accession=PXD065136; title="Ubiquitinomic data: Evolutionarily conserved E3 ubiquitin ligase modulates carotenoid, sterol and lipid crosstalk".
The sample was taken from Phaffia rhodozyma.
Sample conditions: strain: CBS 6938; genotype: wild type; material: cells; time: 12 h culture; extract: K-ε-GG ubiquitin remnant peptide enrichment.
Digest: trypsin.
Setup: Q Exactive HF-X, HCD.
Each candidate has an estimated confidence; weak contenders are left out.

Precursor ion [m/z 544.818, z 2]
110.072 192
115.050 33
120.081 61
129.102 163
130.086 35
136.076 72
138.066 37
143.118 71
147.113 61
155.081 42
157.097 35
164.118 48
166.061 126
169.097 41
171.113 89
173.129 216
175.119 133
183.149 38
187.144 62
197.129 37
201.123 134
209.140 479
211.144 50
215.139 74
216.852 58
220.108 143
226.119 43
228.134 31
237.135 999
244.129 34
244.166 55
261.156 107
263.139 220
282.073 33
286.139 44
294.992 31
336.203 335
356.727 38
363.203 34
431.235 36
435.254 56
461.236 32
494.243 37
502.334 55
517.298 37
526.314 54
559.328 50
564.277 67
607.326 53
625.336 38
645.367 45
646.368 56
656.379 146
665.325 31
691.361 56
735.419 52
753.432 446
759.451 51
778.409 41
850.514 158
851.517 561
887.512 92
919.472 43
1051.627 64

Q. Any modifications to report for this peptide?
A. No, there is none to report.

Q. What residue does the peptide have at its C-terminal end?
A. Residue: lysine (K).

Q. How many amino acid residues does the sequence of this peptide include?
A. It contains 10 residues.

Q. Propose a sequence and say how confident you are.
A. VHVPPPAMLK
Confidence: firm

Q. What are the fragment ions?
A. 147.113 is y1; 559.328 is y5; 656.379 is y6; 753.432 is y7; 237.135 is b2; 336.203 is b3; 129.102 is y1-H2O; 130.086 is y1-NH3; 209.140 is a2; 363.203 is internal PPPA; 494.243 is internal PPPAM; 607.326 is internal PPPAML; 110.072 is imm(H)

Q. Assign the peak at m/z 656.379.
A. The peak at m/z 656.379 is the ion y6, which here means the last 6 residues (PPAMLK), charge 1+.

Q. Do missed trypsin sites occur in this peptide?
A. No, none.